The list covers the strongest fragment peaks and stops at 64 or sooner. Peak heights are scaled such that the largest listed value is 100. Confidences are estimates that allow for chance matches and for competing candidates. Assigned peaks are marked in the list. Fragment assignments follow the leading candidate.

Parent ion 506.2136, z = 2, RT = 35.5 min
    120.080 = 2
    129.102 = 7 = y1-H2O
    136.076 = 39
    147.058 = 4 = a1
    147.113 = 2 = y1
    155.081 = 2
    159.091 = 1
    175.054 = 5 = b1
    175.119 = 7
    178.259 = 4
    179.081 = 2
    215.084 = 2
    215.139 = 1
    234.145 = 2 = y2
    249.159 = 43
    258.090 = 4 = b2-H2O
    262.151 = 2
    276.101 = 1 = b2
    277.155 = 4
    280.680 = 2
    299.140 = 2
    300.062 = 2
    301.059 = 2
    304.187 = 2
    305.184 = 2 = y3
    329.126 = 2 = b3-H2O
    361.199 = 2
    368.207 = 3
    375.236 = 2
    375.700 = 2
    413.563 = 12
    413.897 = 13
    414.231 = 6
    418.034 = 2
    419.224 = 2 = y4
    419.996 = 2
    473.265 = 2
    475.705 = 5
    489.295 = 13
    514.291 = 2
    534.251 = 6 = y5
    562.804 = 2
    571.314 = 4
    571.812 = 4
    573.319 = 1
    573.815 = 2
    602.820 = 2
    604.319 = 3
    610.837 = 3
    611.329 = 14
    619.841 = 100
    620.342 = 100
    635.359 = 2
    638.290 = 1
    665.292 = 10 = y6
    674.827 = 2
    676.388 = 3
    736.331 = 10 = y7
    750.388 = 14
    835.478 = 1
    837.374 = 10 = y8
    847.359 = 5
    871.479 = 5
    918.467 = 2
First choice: (+43.01)-MTAMDNASK
Confidence: tentative, 40%
Neutral mass: 1010.413 Da

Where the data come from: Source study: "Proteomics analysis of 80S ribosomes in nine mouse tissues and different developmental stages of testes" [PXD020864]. The sample is from Mus musculus. 80S monosomes isolated; proteins extracted in urea buffer, trypsin digested, desalted on tC18 Sep-Pak; nanoLC (Easy-nLC 1200, PepMap C18 trap and 25 cm analytical column) coupled to Orbitrap Fusion Lumos. Sample details: material: kidney; time: adult; extract: 80S ribosome (monosome) proteins. Enzyme: trypsin. Peptides were fragmented with HCD and the spectra were recorded on Orbitrap Fusion Lumos.